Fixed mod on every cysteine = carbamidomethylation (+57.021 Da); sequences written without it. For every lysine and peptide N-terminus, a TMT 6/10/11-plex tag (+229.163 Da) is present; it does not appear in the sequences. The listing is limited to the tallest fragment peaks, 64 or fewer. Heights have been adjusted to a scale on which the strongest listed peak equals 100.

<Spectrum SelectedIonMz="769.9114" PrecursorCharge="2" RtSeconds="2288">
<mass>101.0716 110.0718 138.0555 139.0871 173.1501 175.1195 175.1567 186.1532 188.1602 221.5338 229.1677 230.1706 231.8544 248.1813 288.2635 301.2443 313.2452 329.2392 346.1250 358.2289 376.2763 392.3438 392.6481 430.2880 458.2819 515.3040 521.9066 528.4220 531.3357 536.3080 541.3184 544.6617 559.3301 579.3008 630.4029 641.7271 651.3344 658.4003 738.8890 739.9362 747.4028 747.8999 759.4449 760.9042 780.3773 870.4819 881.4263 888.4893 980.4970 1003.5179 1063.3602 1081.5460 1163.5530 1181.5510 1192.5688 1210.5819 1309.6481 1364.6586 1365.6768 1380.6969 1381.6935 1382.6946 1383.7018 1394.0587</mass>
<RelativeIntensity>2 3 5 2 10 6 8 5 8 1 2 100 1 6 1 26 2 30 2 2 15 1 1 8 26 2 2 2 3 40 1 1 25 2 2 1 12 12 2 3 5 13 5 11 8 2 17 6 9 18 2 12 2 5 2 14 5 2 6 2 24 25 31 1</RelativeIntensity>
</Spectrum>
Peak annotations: 376.2763 y1 +K, 536.3080 y2 +C, 651.3344 y3 +D, 780.3773 y4 +E, 980.4970 y6 +LS, 430.2880 b2 +SL, 559.3301 b3 +E, 759.4449 b5 +LS, 888.4893 b6 +E, 1003.5179 b7 +D, 1163.5530 b8 +C, 541.3184 b3-H2O, 870.4819 b6-H2O, 531.3357 a3, 760.9042 precursor-H2O²⁺, 230.1706 whole tag
Potential peptides:
  SLELSEDCK | 70%
  SLLESEDCK | 5%
Measured neutral mass: 1537.808 Da

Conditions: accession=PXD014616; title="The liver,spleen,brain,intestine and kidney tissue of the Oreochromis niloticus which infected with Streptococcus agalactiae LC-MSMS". Source organism: Oreochromis niloticus niloticus. Sample conditions: fraction: 5. Peptides were produced with trypsin as the protease. Note that the data were acquired on Q Exactive with HCD fragmentation.